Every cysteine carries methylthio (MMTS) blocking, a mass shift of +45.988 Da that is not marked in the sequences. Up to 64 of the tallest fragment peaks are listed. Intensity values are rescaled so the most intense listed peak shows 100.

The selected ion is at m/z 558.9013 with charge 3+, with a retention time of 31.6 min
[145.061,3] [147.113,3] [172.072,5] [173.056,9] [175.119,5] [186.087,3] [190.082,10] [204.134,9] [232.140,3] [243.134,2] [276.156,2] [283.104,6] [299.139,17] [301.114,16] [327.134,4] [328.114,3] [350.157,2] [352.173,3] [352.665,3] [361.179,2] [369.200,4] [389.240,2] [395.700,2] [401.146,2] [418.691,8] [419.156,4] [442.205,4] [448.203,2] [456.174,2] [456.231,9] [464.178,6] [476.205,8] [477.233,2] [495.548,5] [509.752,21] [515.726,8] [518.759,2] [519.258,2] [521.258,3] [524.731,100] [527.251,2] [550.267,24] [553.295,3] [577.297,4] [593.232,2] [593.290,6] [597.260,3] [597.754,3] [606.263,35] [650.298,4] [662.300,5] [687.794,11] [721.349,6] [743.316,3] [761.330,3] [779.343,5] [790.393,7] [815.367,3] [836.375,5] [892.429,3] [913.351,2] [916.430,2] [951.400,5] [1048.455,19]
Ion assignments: {"a2": 145.061, "b2": 173.056, "y1": 175.119, "internal GQ": 186.087, "y2": 232.140, "b3-H2O": 283.104, "internal YY-CO": 299.139, "b3": 301.114, "internal YY": 327.134, "internal PDD": 328.114, "y3-NH3": 352.173, "y6-NH3^2+": 352.665, "y6^2+": 361.179, "y3": 369.200, "y7^2+": 418.691, "internal PDDQ": 456.174, "y4": 456.231, "b4": 464.178, "y8^2+": 476.205, "y9-H2O^2+": 515.726, "y9^2+": 524.731, "internal PDDQH": 593.232, "y5": 593.290, "y10-H2O^2+": 597.260, "y10-NH3^2+": 597.754, "y10^2+": 606.263, "y11^2+": 687.794, "y6": 721.349, "y12-NH3^2+": 743.316, "y7": 836.375, "y8": 951.400, "y9": 1048.455}
Putative IDs:
* DGQYYPDDQHSHGR | confident
Monoisotopic mass: 1673.6819 Da; Intensity explained: 68%; Bond coverage: 12 of 13; Protein: Scaffold attachment factor B2 (Safb2, Q80YR5); Residues: 837-850; Organism: Mus musculus; Neutral mass: 1673.682 Da; Stretches of unproven order: D1-G2

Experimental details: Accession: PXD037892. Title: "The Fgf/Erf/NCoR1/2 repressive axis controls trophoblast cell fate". organism=Mus musculus. The sample: strain: TSGFP trophoblast stem cell line; material: trophoblast stem cells; genotype: Tbl1x-3xFlag overexpression; treatment: PD0325901; dose: 3 µM; extract: anti-FLAG co-immunoprecipitation of nuclear extract, on-bead digest; method: Orbitrap Fusion Lumos. The enzyme used for digestion was trypsin. The fragments were produced by HCD.